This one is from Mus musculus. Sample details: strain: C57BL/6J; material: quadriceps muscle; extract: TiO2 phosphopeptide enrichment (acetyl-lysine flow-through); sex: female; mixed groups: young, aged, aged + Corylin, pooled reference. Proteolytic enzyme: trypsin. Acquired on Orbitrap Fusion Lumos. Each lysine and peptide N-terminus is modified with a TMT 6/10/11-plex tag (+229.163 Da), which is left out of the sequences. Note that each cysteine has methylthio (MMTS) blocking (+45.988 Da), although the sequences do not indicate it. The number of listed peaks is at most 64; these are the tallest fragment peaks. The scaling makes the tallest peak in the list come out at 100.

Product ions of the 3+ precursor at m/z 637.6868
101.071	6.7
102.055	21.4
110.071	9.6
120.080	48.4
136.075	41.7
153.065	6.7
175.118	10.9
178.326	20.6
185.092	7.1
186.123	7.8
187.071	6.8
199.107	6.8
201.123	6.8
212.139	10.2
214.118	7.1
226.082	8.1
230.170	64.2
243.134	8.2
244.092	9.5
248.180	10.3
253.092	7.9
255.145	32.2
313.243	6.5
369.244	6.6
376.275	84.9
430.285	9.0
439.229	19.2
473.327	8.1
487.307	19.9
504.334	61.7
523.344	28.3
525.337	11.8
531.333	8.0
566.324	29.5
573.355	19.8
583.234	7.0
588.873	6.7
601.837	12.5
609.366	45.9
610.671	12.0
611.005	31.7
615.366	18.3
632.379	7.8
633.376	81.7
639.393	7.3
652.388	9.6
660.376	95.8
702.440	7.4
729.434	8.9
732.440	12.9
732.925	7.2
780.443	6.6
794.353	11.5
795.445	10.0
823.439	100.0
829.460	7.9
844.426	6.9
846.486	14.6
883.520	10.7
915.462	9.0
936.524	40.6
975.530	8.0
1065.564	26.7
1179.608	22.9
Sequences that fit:
- SLTEYLQ[+0.9840]NVEQK (confidence 0.99)
Chemical formula: C79[13C]8H141N17[15N]2O28
Precursor error: -0.9 ppm
Bonds covered: 10 of 11
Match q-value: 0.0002
From protein: Kinesin-1 heavy chain (Kif5b, Q61768)
Residues: 645-656
Taxon: Mus musculus
Precursor neutral mass: 1910.039 Da
Labelled peaks:
101.071	6.7 "Imm-Q"
102.055	21.4 "Imm-E"
110.071	9.6 "?"
120.080	48.4 "?"
136.075	41.7 "Imm-Y"
153.065	6.7 "?"
175.118	10.9 "?"
178.326	20.6 "?"
185.092	7.1 "?"
186.123	7.8 "internal NV-CO"
187.071	6.8 "?"
199.107	6.8 "?"
201.123	6.8 "?"
212.139	10.2 "?"
214.118	7.1 "internal NV"
226.082	8.1 "?"
230.170	64.2 "whole tag"
243.134	8.2 "internal LQ[+0.9840]"
244.092	9.5 "internal Q[+0.9840]N"
248.180	10.3 "?"
253.092	7.9 "?"
255.145	32.2 "?"
313.243	6.5 "?"
369.244	6.6 "?"
376.275	84.9 "y1"
430.285	9.0 "b2"
439.229	19.2 "?"
473.327	8.1 "?"
487.307	19.9 "y2-NH3"
504.334	61.7 "y2"
523.344	28.3 "?"
525.337	11.8 "?"
531.333	8.0 "b3"
566.324	29.5 "?"
573.355	19.8 "?"
583.234	7.0 "?"
588.873	6.7 "?"
601.837	12.5 "?"
609.366	45.9 "?"
610.671	12.0 "?"
611.005	31.7 "?"
615.366	18.3 "y3-H2O"
632.379	7.8 "a4"
633.376	81.7 "y3"
639.393	7.3 "?"
652.388	9.6 "?"
660.376	95.8 "b4"
702.440	7.4 "?"
729.434	8.9 "?"
732.440	12.9 "y4"
732.925	7.2 "?"
780.443	6.6 "?"
794.353	11.5 "?"
795.445	10.0 "a5"
823.439	100.0 "b5"
829.460	7.9 "y5-NH3"
844.426	6.9 "?"
846.486	14.6 "y5"
883.520	10.7 "?"
915.462	9.0 "?"
936.524	40.6 "b6"
975.530	8.0 "y6"
1065.564	26.7 "b7"
1179.608	22.9 "b8"